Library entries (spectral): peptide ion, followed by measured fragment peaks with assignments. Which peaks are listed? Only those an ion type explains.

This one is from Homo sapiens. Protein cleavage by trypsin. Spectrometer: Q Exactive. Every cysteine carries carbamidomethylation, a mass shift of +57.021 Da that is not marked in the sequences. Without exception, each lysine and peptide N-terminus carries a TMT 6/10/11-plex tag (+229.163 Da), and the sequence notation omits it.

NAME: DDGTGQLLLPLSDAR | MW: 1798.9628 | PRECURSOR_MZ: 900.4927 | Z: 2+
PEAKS
> 112.087|6 imm R-NH3
> 158.092|14 y1-NH3
> 175.118|32 y1
> 229.129|5 y2-NH3
> 230.170|100 tag ion
> 246.155|65 y2
> 345.196|13 b1
> 460.222|20 b2
> 658.350|14 y6
> 675.314|6 b5
> 775.378|10 a6
> 803.370|34 b6
> 916.455|18 b7
> 1029.542|12 b8
Confidence in the match: secure